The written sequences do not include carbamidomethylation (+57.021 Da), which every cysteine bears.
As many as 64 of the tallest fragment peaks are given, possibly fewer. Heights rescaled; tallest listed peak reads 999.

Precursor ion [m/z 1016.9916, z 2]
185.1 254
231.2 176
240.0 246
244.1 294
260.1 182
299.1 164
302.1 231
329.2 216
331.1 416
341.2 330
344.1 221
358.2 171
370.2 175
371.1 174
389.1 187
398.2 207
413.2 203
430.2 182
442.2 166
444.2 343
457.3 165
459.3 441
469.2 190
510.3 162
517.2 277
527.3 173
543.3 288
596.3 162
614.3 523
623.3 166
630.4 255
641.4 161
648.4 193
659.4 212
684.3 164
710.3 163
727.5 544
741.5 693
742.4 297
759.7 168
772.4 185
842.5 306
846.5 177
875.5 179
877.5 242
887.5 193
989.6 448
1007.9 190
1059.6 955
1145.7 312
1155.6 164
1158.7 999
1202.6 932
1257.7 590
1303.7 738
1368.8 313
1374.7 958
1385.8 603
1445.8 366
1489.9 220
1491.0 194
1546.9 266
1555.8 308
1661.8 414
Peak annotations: 185.1 y1 | 413.2 y3 | 527.3 y4 | 614.3 y5 | 727.5 y6 | 842.5 y7 | 989.6 y8 | 1145.7 y10 | 1202.6 y11 | 1303.7 y12 | 1374.7 y13 | 1445.8 y14 | 1546.9 y15 | 1661.8 y16 | 659.4 b8 | 510.3 y4-NH3 | 596.3 y5-H2O | 469.2 b6-H2O | 641.4 b8-H2O | 459.3 a6 | 1007.9 prec-H2O^2
Peptide call: GTGGVDTAATGGVFDISNLDR(+10)
Assignment confidence: high
Modifications: a heavy SILAC label on R21; Formula: C78[13C]6H135N21[15N]4O33; Monoisotopic mass: 2031.9737 Da; Error: -2.5 ppm; Matched intensity: 39%; Bonds covered: 14 of 20; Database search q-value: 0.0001; Species: Homo sapiens; Observed mass: 2031.969 Da

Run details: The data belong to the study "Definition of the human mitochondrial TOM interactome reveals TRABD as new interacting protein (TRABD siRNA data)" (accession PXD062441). Sample: Homo sapiens. The sample: strain: HEK293 Flp-In T-REx; material: whole cell lysate; medium: SILAC DMEM high glucose with 10% dialyzed FBS; time: 72 h after siRNA transfection; silac mix: TRABD siRNA versus non-targeting siRNA. Protease used: trypsin. Instrument used: Orbitrap Ascend. Fragmentation used: HCD. Fragment tolerance: 0.5 m/z.